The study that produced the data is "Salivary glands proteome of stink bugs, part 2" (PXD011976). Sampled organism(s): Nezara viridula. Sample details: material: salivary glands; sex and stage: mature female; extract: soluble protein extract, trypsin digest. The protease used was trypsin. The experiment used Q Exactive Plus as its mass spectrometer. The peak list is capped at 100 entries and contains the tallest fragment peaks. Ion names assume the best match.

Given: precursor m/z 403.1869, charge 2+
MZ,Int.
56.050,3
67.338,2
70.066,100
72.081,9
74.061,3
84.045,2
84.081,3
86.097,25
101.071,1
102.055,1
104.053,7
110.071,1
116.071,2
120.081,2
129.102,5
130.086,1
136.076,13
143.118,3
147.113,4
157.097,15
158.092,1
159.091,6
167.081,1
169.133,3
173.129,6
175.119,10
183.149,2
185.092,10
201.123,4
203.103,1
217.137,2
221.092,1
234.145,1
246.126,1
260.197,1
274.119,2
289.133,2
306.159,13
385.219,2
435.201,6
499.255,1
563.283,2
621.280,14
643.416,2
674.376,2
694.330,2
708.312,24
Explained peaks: 70.066 = imm P, 157.097 = a2, 621.280 = y5, 306.159 = y2, 175.119 = y1, 185.092 = b2, 104.053 = imm M, 289.133 = y2-NH3, 158.092 = y1-NH3, 167.081 = b2-H2O
Candidate: SPPSMMR [moderate, 75%]
Measured neutral mass: 804.359 Da